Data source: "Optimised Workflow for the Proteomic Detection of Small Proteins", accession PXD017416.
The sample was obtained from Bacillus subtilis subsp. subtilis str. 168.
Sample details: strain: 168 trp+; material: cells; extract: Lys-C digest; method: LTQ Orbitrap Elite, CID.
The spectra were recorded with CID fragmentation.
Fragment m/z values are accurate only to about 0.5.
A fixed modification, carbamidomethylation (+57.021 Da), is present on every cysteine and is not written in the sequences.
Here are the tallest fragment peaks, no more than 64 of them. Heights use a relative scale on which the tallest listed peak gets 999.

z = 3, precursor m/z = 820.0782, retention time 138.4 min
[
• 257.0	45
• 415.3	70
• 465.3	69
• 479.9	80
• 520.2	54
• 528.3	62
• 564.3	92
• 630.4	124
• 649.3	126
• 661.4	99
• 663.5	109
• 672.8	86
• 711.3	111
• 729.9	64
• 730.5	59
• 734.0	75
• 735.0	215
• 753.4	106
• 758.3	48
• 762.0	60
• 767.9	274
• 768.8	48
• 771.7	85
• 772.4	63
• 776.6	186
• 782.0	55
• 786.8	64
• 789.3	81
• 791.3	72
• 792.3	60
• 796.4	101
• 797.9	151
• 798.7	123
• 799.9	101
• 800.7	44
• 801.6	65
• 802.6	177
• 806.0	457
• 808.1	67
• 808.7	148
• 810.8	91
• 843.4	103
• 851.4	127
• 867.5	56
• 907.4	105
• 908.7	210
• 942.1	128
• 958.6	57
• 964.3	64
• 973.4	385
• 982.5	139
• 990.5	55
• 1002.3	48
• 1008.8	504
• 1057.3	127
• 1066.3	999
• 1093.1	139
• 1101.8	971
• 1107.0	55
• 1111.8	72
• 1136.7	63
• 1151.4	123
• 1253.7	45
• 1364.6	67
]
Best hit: (+43.01)-NVADAEDELHTFDALLVRSATK
Confidence in the match: 0.60
Lower-ranked matches: nothing close
What each peak is:
- y6, 661.4
- y9 +ALL, 958.6
- y9++, 479.9
- y13++, 729.9
- y15++ +EL, 851.4
- y16++ +D, 908.7
- y17++ +E, 973.4
- y17+++, 649.3
- y18++ +A, 1008.8
- y18+++, 672.8
- y19++ +D, 1066.3
- y19+++, 711.3
- y20++ +A, 1101.8
- y20+++, 735.0
- y21++ +V, 1151.4
- y21+++, 767.9
- b2 +(+43.01)-NV, 257.0
- b7, 758.3
- b21+++, 771.7
- b9-H2O, 982.5
- a4, 415.3